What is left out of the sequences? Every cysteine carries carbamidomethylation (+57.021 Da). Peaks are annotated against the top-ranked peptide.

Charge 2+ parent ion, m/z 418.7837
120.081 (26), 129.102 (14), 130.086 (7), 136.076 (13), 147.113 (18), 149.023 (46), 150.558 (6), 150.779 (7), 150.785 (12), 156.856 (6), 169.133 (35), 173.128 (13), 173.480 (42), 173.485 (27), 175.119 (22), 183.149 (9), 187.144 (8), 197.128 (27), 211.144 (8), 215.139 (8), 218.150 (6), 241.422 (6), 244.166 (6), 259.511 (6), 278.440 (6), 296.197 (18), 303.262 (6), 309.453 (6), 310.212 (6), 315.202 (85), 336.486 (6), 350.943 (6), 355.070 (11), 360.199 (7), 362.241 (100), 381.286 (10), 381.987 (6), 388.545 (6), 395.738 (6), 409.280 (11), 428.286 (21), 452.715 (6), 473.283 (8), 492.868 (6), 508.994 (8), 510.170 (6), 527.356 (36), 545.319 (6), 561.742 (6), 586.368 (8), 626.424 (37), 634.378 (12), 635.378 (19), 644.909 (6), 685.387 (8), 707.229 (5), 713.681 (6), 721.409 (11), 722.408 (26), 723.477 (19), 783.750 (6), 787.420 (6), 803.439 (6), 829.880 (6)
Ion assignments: 147.113 -> y1 +K, 218.150 -> y2 +A, 315.202 -> y3 +P, 428.286 -> y4 +L, 527.356 -> y5 +V, 626.424 -> y6 +V, 723.477 -> y7 +P, 362.241 -> y7 2+, 211.144 -> b2 +LP, 310.212 -> b3 +V, 409.280 -> b4 +V, 129.102 -> y1-H2O, 130.086 -> y1-NH3, 183.149 -> a2, 381.286 -> a4, 296.197 -> internal-PVV
Possible sequences:
#1 LPVVLPAK (confidence 99%)
PTMs: none | Calculated mass: 835.5531 Da | Precursor mass error: -0.3 ppm | Bond coverage: 7 of 7 | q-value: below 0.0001 | Protein match: CBM20 domain-containing protein (CHLRE_09g394547v5, A0A2K3DEF9) | Location: 225-232 | Neutral mass: 835.553 Da

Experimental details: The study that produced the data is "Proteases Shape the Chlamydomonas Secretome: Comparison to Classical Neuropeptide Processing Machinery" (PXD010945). The sample was sourced from Chlamydomonas reinhardtii. Experimental condition: material: soluble secretome of mating gametes; extract: SDS-PAGE gel slice, tryptic digest. Digestion: trypsin. Run on Orbitrap Fusion, fragmented with HCD.